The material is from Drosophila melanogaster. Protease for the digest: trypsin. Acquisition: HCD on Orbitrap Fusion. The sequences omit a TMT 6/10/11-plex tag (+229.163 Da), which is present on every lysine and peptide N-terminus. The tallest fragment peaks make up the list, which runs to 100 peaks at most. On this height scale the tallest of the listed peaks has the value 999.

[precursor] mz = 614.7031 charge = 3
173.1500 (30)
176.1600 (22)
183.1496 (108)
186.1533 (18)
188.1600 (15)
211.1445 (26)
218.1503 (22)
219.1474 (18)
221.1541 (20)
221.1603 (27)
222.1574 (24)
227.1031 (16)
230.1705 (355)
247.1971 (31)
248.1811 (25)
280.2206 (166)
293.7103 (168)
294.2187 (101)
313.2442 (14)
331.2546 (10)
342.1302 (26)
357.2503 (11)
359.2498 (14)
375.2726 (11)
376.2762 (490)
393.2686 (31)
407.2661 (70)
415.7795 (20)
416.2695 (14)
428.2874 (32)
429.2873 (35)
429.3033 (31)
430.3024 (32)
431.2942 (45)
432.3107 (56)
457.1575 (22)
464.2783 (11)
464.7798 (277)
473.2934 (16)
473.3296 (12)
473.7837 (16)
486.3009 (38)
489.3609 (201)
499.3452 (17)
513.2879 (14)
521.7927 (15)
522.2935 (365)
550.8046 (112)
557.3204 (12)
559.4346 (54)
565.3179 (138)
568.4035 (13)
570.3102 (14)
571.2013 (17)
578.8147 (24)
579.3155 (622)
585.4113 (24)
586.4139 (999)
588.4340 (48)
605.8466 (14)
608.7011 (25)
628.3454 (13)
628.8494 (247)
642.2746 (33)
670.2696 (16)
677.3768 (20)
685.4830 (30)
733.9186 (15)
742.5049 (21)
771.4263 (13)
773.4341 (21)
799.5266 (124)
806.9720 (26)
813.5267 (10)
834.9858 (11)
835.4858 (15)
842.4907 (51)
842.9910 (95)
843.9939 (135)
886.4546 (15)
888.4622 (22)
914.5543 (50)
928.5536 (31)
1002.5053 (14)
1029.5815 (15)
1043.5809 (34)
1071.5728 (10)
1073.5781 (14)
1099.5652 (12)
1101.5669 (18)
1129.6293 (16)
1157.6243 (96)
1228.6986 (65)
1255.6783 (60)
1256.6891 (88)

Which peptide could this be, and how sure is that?
KPEDDGGVPIK (secure)

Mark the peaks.
183.1496 -> PI-CO internal | 211.1445 -> PI internal | 227.1031 -> PE internal | 230.1705 -> cleaved tag | 293.7103 -> y3²⁺ | 294.2187 -> b1²⁺ | 342.1302 -> PED internal | 359.2498 -> y1-NH3 | 376.2762 -> y1 | 407.2661 -> b3²⁺ | 457.1575 -> PEDD internal | 464.7798 -> b4²⁺ | 489.3609 -> y2 | 513.2879 -> b5-H2O²⁺ | 522.2935 -> b5²⁺ | 550.8046 -> b6²⁺ | 559.4346 -> a1 | 568.4035 -> y3-H2O | 570.3102 -> b7-H2O²⁺ | 571.2013 -> PEDDGG internal | 579.3155 -> b7²⁺ | 586.4139 -> y3 | 608.7011 -> precursor-H2O³⁺ | 628.3454 -> y10²⁺ | 628.8494 -> b8²⁺ | 677.3768 -> b9²⁺ | 685.4830 -> y4 | 733.9186 -> b10²⁺ | 742.5049 -> y5 | 799.5266 -> y6 | 813.5267 -> b3 | 914.5543 -> y7 | 928.5536 -> b4 | 1029.5815 -> y8 | 1043.5809 -> b5 | 1129.6293 -> a7 | 1157.6243 -> b7 | 1228.6986 -> a8 | 1255.6783 -> y10 | 1256.6891 -> b8

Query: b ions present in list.
b1, b3, b4, b5, b6, b7, b8, b9 and b10.